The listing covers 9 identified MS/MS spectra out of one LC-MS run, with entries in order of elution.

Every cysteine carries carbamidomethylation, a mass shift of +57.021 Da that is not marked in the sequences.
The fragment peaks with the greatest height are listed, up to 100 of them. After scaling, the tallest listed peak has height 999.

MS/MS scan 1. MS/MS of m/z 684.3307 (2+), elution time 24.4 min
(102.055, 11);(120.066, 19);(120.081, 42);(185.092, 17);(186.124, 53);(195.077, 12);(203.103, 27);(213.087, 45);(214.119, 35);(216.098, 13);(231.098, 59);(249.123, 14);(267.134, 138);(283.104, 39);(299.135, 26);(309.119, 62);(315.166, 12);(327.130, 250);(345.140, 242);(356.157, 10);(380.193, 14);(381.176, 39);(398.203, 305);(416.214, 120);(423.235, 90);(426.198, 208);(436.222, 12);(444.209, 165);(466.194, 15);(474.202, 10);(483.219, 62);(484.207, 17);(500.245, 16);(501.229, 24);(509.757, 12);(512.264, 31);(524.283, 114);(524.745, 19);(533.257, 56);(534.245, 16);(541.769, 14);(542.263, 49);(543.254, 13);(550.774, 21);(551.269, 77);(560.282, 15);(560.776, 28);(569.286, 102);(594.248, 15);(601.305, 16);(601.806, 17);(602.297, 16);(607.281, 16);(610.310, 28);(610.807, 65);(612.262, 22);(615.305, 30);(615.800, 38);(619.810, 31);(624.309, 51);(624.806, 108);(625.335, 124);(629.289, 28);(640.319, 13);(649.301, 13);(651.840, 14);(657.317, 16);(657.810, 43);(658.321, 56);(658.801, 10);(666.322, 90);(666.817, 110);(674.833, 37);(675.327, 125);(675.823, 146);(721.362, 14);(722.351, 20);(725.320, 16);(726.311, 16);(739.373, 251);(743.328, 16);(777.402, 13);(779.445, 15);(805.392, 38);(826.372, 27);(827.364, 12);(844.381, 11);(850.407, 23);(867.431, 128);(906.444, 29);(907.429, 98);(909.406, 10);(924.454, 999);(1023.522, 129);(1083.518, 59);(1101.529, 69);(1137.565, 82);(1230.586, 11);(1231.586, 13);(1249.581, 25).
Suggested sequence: ETNVGQNTTRFT 0.99
Formula: C56H90N18O22 | Bonds covered: 11 of 11
Matched peaks:
y1: 120.066
y2: 267.134
y3: 423.235
y4: 524.283
y5: 625.335
y6: 739.373
y7: 867.431
y8: 924.454
y9: 1023.522
y9^2: 512.264
y10: 1137.565
y10^2: 569.286
y11^2: 619.810
b2: 231.098
b3: 345.140
b4: 444.209
b5: 501.229
b6: 629.289
b7: 743.328
b8: 844.381
b10: 1101.529
b10^2: 551.269
b11^2: 624.806
y2-H2O: 249.123
y6-H2O: 721.362
y6-NH3: 722.351
y7-NH3: 850.407
y8-H2O: 906.444
y8-NH3: 907.429
y10-H2O^2: 560.282
y10-NH3^2: 560.776
y11-H2O^2: 610.807
b2-H2O: 213.087
b3-H2O: 327.130
b4-H2O: 426.198
b5-H2O: 483.219
b5-NH3: 484.207
b6-NH3: 612.262
b7-H2O: 725.320
b7-NH3: 726.311
b8-H2O: 826.372
b10-H2O: 1083.518
b10-H2O^2: 542.263
b11-H2O: 1230.586
b11-H2O^2: 615.800
a1: 102.055
a2: 203.103
a4: 416.214
parent-H2O^2: 675.327
parent-NH3^2: 675.823
internal NV-CO: 186.124
internal NV: 214.119
internal TN: 216.098
internal TNV: 315.166
immonium F: 120.081
b11-H2O+i: 1231.586

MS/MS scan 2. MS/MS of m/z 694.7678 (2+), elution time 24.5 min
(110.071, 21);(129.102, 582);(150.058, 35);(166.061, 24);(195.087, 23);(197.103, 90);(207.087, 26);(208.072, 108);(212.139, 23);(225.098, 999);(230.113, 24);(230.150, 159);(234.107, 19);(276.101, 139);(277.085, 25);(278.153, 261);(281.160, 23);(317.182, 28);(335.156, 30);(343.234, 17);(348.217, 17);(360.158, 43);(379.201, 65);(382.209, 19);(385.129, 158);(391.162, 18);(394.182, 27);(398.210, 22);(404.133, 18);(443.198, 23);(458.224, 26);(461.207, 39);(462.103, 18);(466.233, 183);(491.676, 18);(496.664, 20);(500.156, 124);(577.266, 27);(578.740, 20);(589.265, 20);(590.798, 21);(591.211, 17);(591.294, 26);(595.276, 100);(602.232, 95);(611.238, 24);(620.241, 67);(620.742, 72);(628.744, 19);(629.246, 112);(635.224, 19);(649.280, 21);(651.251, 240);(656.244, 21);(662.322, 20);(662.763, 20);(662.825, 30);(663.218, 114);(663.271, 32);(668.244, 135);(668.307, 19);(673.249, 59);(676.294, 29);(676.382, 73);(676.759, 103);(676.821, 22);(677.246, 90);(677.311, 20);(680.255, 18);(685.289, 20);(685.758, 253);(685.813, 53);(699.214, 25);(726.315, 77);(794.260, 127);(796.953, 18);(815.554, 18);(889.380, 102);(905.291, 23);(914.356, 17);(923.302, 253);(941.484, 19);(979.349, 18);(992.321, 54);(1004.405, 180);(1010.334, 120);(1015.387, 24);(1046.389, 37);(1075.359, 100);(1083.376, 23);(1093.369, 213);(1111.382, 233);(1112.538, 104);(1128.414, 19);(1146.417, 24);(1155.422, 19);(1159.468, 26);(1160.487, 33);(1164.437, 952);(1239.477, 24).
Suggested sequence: SHCDYMESTKM 0.99
Formula: C55H85N15O21S3 | Bonds covered: 10 of 10
Matched peaks:
y1: 150.058
y2: 278.153
y3: 379.201
y4: 466.233
y5: 595.276
y6: 726.315
y7: 889.380
y8: 1004.405
y9: 1164.437
y10^2: 651.251
b2: 225.098
b3: 385.129
b4: 500.156
b5: 663.218
b6: 794.260
b7: 923.302
b8: 1010.334
b9: 1111.382
b10: 1239.477
b10^2: 620.241
y5-H2O: 577.266
y9-H2O: 1146.417
b2-H2O: 207.087
b7-H2O: 905.291
b8-H2O: 992.321
b8-H2O^2: 496.664
b9-H2O: 1093.369
b10-H2O^2: 611.238
a2: 197.103
a5: 635.224
parent-H2O^2: 685.758
internal TK-H2O: 212.139
internal TK: 230.150
internal STK: 317.182
immonium H: 110.071
b10^2+i: 620.742

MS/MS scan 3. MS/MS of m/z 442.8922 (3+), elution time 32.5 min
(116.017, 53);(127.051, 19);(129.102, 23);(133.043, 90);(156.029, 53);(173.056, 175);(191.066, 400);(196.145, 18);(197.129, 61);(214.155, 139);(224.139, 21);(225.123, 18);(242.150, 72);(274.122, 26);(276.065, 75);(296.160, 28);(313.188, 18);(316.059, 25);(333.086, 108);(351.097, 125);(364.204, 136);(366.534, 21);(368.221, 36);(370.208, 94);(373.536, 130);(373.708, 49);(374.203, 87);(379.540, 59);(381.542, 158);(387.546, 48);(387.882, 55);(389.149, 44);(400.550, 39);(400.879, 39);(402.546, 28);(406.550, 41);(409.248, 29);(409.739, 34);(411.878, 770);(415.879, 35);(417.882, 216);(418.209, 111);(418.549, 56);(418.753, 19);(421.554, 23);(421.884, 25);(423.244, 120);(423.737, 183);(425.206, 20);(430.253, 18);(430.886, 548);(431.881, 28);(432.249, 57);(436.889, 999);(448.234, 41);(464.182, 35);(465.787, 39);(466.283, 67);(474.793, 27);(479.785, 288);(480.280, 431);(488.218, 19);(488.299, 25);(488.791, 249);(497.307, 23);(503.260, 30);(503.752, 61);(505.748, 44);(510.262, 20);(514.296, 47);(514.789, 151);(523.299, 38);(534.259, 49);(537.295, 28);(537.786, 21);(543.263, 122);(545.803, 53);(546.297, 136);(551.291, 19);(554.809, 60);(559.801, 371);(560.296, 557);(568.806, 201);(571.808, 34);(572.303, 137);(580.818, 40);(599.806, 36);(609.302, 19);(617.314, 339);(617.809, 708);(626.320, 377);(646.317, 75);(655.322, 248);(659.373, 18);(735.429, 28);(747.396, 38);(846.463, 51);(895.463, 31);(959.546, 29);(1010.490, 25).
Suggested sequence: QIAKWHVLCDG 0.99
Formula: C59H91N17O16S | Bonds covered: 7 of 10
Matched peaks:
y2: 191.066
y3: 351.097
y4: 464.182
y9^2: 543.263
y10^2: 599.806
b2: 242.150
b3: 313.188
b7^2: 432.249
b8^2: 488.791
b9^2: 568.806
b10^2: 626.320
y2-H2O: 173.056
y3-H2O: 333.086
y9-H2O^2: 534.259
b2-H2O: 224.139
b2-NH3: 225.123
b3-NH3: 296.160
b6-NH3: 747.396
b6-H2O^2: 373.708
b6-NH3^2: 374.203
b7-NH3: 846.463
b7-H2O^2: 423.244
b7-NH3^2: 423.737
b8-NH3: 959.546
b8-H2O^2: 479.785
b8-NH3^2: 480.280
b9-H2O^2: 559.801
b9-NH3^2: 560.296
b10-H2O^2: 617.314
b10-NH3^2: 617.809
a2: 214.155
parent-H2O^3: 436.889
internal LC: 274.122
internal CD: 276.065
internal LCD: 389.149
internal VLCD: 488.218
immonium C(cam): 133.043

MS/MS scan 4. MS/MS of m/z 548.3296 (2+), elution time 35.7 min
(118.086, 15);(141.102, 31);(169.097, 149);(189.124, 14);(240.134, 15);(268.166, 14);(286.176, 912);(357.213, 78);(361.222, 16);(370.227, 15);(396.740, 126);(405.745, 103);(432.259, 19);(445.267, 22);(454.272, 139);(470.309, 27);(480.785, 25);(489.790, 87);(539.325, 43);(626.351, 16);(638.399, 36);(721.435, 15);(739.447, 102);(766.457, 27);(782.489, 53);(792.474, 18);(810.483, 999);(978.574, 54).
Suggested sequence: LRLSPATAPAV 0.99
Formula: C49H86N14O14 | Bonds covered: 6 of 10
Matched peaks:
y1: 118.086
y2: 189.124
y3: 286.176
y4: 357.213
y7: 626.351
b4: 470.309
b6: 638.399
b7: 739.447
b7^2: 370.227
b8: 810.483
b8^2: 405.745
b9^2: 454.272
b10: 978.574
b10^2: 489.790
y3-H2O: 268.166
b7-H2O: 721.435
b7-H2O^2: 361.222
b8-H2O: 792.474
b8-H2O^2: 396.740
b9-H2O^2: 445.267
b10-H2O^2: 480.785
a8: 782.489
parent-H2O^2: 539.325
internal PA-CO: 141.102
internal PA: 169.097
internal APA: 240.134

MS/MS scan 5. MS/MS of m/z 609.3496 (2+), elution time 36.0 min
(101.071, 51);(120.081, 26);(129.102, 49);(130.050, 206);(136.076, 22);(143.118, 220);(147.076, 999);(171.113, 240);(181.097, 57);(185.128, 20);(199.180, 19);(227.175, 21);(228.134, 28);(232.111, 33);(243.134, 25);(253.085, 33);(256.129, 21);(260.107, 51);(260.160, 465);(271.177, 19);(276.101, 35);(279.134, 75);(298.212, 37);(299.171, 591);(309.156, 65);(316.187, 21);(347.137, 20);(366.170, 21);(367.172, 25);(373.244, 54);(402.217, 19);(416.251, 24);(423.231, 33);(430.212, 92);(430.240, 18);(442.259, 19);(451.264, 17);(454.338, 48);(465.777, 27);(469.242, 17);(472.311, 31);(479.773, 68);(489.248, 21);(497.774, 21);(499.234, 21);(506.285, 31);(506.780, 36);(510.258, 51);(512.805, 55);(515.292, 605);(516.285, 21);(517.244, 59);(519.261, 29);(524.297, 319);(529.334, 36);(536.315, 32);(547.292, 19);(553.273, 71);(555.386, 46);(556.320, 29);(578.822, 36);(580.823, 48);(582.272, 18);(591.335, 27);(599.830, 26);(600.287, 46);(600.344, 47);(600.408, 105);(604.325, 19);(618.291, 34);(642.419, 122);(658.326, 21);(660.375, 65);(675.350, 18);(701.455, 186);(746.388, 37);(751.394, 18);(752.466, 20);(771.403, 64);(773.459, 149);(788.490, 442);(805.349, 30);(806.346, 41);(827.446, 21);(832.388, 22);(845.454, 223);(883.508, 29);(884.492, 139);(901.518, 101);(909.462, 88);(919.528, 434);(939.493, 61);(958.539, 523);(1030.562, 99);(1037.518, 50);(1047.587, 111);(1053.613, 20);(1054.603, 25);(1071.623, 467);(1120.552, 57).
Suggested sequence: AVQMSTKVLIQ 0.99
Formula: C53H96N14O16S | Bonds covered: 9 of 10
Matched peaks:
y1: 147.076
y2: 260.160
y3: 373.244
y4: 472.311
y5: 600.408
y6: 701.455
y7: 788.490
y8: 919.528
y9: 1047.587
y9^2: 524.297
b2: 171.113
b3: 299.171
b4: 430.212
b5: 517.244
b6: 618.291
b7: 746.388
b8: 845.454
b8^2: 423.231
b9: 958.539
b9^2: 479.773
b10: 1071.623
b10^2: 536.315
y1-NH3: 130.050
y2-NH3: 243.134
y8-H2O: 901.518
y8-H2O^2: 451.264
y9-NH3: 1030.562
y9-H2O^2: 515.292
b5-H2O: 499.234
b8-H2O: 827.446
b10-H2O: 1053.613
b10-NH3: 1054.603
a2: 143.118
a3: 271.177
a4: 402.217
a5: 489.248
parent-H2O^2: 600.344
internal LI-CO: 199.180
internal LI: 227.175
internal VQ: 228.134
internal QM-CO: 232.111
internal QM: 260.107
internal QMS: 347.137
internal STKV: 416.251
internal KVLI: 454.338
immonium Q: 101.071

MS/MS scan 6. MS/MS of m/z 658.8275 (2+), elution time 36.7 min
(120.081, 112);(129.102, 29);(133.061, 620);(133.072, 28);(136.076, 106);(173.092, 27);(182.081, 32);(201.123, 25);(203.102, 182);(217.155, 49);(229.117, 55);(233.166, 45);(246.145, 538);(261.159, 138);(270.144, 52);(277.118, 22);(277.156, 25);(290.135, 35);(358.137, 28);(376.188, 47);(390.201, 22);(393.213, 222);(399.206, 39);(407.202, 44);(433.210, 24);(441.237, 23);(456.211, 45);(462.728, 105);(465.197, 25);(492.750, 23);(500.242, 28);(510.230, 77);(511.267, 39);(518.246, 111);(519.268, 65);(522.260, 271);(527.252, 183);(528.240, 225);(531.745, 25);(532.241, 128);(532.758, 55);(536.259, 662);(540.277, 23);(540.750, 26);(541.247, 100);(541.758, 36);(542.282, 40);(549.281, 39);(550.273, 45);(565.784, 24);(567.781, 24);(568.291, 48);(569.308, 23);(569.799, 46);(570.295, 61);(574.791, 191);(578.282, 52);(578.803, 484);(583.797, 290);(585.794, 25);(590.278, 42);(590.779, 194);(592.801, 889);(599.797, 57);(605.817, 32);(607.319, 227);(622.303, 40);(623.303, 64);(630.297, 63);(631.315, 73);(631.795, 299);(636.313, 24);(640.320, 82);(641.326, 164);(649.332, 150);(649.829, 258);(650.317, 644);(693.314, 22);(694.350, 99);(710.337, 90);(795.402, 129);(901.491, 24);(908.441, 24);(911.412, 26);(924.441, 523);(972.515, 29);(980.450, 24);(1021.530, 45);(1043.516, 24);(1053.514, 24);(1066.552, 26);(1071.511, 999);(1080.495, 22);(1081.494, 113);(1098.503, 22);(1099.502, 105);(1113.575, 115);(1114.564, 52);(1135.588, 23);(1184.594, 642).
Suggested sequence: YSRSLSTEFLN 0.99
Formula: C58H89N15O20 | Bonds covered: 8 of 10
Matched peaks:
y1: 133.061
y2: 246.145
y3: 393.213
y4: 522.260
y5: 623.303
y6: 710.337
y9: 1066.552
b3: 407.202
b5: 607.319
b6: 694.350
b7: 795.402
b8: 924.441
b8^2: 462.728
b9: 1071.511
b9^2: 536.259
b10: 1184.594
b10^2: 592.801
y2-NH3: 229.117
y3-NH3: 376.188
y6-NH3: 693.314
y10-H2O^2: 568.291
b9-H2O^2: 527.252
b10-H2O^2: 583.797
a9: 1043.516
parent-H2O^2: 649.829
parent-NH3^2: 650.317
internal SL: 201.123
internal FL-CO: 233.166
internal FL: 261.159
internal EF: 277.118
internal EFL: 390.201
internal STEF: 465.197
immonium F: 120.081
immonium Y: 136.076

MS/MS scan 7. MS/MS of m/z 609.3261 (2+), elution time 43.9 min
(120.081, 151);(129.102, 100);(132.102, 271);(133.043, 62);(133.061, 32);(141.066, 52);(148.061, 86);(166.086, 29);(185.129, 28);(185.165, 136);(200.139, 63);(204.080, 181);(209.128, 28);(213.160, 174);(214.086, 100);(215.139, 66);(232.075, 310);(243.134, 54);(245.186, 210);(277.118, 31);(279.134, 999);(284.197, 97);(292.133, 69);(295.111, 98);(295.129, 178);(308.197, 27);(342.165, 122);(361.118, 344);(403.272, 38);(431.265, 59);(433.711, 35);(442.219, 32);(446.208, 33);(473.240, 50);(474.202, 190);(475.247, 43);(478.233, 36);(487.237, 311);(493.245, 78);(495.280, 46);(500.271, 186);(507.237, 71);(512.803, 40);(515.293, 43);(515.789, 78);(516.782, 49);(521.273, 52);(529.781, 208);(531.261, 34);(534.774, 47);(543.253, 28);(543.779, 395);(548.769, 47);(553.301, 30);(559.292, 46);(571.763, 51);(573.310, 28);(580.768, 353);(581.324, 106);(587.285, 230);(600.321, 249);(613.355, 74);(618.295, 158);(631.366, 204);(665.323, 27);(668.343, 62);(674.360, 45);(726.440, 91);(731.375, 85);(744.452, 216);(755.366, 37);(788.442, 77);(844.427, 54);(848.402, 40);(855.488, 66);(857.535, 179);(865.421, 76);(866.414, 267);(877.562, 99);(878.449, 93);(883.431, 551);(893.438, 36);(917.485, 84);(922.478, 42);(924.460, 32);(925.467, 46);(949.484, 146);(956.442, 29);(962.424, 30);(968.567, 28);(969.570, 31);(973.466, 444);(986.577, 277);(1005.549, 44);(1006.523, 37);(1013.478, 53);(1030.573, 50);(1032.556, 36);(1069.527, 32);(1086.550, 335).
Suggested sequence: CAELLKEELI 0.99
Formula: C53H92N12O18S | Bonds covered: 7 of 9
Matched peaks:
y1: 132.102
y2: 245.186
y5: 631.366
y6: 744.452
y7: 857.535
y8: 986.577
b2: 232.075
b3: 361.118
b4: 474.202
b5: 587.285
b7: 844.427
b8: 973.466
b8^2: 487.237
b9: 1086.550
b9^2: 543.779
y5-H2O: 613.355
y6-H2O: 726.440
y8-H2O: 968.567
b8-NH3: 956.442
b8-H2O^2: 478.233
b9-NH3: 1069.527
b9-H2O^2: 534.774
a1: 133.043
a2: 204.080
a4: 446.208
a5: 559.292
parent-H2O^2: 600.321
internal EL-CO: 215.139
internal EL: 243.134
internal LKEE: 500.271
y8-H2O+i: 969.570

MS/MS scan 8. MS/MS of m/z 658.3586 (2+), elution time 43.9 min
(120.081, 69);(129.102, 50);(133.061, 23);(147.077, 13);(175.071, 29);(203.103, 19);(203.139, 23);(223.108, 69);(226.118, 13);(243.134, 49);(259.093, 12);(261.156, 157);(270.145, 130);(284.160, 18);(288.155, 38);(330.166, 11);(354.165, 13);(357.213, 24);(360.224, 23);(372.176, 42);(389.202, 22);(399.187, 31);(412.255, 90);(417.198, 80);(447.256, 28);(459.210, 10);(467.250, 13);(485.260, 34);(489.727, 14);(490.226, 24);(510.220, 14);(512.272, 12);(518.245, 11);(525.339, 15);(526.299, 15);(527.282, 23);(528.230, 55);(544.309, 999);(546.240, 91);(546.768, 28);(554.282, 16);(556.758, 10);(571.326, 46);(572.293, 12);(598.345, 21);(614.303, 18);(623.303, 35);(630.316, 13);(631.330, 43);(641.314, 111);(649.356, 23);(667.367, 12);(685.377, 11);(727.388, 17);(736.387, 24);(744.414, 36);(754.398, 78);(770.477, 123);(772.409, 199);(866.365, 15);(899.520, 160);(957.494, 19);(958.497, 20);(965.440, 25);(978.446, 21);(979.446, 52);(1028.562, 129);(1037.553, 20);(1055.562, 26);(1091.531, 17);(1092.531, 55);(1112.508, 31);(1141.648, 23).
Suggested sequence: SSLEELIPSVKN 0.99
Formula: C57H98N14O21 | Bonds covered: 9 of 11
Matched peaks:
y1: 133.061
y2: 261.156
y3: 360.224
y4: 447.256
y5: 544.309
y7: 770.477
y8: 899.520
y9: 1028.562
y10: 1141.648
y10^2: 571.326
b2: 175.071
b3: 288.155
b4: 417.198
b5: 546.240
b7: 772.409
b10: 1055.562
y5-H2O: 526.299
y5-NH3: 527.282
b3-H2O: 270.145
b4-H2O: 399.187
b5-H2O: 528.230
b6-H2O: 641.314
b7-H2O: 754.398
b10-H2O: 1037.553
a2: 147.077
a4: 389.202
a5: 518.245
a7: 744.414
parent-H2O^2: 649.356
internal LE: 243.134
internal EE: 259.093
internal PSV: 284.160
internal SLE: 330.166
internal LEE-H2O: 354.165
internal LEE: 372.176
internal PSVK: 412.255
internal SLEE: 459.210
internal LEEL: 485.260

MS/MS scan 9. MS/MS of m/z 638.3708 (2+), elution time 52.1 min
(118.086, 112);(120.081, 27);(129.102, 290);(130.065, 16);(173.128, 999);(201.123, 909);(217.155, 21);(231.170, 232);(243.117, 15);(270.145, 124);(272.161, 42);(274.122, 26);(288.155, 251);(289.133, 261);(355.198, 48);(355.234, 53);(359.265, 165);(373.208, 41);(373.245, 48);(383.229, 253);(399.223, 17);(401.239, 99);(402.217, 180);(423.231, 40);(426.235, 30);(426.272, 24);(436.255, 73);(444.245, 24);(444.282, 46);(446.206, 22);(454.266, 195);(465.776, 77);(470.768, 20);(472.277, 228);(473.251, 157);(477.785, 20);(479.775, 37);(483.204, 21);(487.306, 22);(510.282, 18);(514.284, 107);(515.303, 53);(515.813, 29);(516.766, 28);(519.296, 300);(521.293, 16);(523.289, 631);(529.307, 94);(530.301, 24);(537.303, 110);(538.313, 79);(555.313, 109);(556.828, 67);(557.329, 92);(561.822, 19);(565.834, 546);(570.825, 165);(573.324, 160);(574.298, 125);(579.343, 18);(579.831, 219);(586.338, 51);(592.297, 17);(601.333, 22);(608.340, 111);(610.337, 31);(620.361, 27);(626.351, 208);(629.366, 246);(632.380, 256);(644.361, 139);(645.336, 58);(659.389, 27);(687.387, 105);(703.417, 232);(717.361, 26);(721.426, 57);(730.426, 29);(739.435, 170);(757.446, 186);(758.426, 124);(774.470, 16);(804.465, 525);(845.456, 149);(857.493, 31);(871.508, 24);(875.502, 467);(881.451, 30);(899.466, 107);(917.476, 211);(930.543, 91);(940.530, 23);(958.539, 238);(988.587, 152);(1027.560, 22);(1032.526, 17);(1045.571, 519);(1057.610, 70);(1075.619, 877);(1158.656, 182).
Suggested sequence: TVSLATAICKIV 0.99
Formula: C56H102N14O17S | Bonds covered: 10 of 11
Matched peaks:
y1: 118.086
y2: 231.170
y3: 359.265
y4: 519.296
y5: 632.380
y6: 703.417
y7: 804.465
y8: 875.502
y9: 988.587
y10: 1075.619
y10^2: 538.313
b2: 201.123
b3: 288.155
b4: 401.239
b5: 472.277
b6: 573.324
b7: 644.361
b8: 757.446
b9: 917.476
b10: 1045.571
b10^2: 523.289
b11: 1158.656
b11^2: 579.831
y8-H2O: 857.493
y10-H2O: 1057.610
y10-H2O^2: 529.307
b3-H2O: 270.145
b4-H2O: 383.229
b5-H2O: 454.266
b6-H2O: 555.313
b7-H2O: 626.351
b8-H2O: 739.435
b9-H2O: 899.466
b10-H2O: 1027.560
b10-H2O^2: 514.284
b11-H2O^2: 570.825
a2: 173.128
a4: 373.245
a5: 444.282
parent-H2O^2: 629.366
internal SLA: 272.161
internal IC: 274.122
internal CK: 289.133
internal SLAT: 373.208
internal ICK: 402.217
internal TAIC: 446.206
internal AICK: 473.251
internal ICKI: 515.303

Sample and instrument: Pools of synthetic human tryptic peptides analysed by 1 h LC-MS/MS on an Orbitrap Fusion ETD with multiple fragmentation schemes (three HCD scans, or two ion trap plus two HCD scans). Fragmented using HCD. Source: synthetic peptides.